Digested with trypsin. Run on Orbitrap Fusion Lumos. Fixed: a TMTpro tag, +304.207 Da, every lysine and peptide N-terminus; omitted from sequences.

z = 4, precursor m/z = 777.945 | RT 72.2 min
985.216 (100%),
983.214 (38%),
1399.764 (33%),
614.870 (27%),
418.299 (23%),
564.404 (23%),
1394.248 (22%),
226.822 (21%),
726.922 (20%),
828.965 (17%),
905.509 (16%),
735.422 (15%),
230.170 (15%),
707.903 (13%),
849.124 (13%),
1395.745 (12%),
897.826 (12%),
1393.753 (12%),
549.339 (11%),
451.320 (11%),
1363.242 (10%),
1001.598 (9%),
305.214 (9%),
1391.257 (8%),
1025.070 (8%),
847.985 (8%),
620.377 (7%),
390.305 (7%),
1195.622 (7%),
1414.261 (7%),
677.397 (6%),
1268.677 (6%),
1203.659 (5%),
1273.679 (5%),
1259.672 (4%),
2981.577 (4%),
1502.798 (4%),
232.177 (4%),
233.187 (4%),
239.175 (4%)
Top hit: IMAGIDKDIEGEARPQPDIK (99%)
Explained intensity: 43%
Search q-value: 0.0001
Precursor neutral mass: 3107.751 Da
Peaks accounted for:
m/z 305.214: tag ion
m/z 390.305: a1
m/z 418.299: b1
m/z 451.320: y1
m/z 549.339: b2
m/z 564.404: y2
m/z 614.870: y8++
m/z 620.377: b3
m/z 677.397: b4
m/z 707.903: y10++
m/z 726.922: b8++
m/z 735.422: y14+++
m/z 828.965: y12++
m/z 847.985: b10++
m/z 849.124: b18+++
m/z 897.826: y19+++
m/z 905.509: b6
m/z 1001.598: y6